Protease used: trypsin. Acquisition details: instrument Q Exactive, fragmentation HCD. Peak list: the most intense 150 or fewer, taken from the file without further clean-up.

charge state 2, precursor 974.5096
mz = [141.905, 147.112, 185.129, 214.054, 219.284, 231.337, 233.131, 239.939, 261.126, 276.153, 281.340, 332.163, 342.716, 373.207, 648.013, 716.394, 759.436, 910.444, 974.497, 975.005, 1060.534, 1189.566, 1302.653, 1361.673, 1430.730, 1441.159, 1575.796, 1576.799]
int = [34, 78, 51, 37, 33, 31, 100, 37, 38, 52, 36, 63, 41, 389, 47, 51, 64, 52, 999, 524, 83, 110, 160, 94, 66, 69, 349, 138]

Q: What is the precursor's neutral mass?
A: (m/z − 1.00728) × 2 = 1947.005 Da.

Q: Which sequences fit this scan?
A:
#1 LAFEGKLESDRDTLPEK [0.99]

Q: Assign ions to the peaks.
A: 147.112 y1+, 276.153 y2+, 373.207 y3+, 1060.534 y9+, 1189.566 y10+, 1302.653 y11+, 1430.730 y12+, 185.129 b2+, 759.436 b7+, 1361.673 b12+, 1575.796 b14+, 974.497 precursor++, 975.005 precursor++ isotope, 1576.799 b14+ isotope

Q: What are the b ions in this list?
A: b2, b7, b12 and b14.

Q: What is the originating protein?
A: 4Fe-4S binding domain protein (HMP0721_1831, E6MIJ6, Pseudoramibacter alactolyticus), residues 21 to 37.

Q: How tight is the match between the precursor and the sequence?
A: The calculated m/z comes out at 974.5047, for an error of +5.0 ppm.

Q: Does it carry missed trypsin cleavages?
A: No cut occurred after K6 and R11, so the count is 2.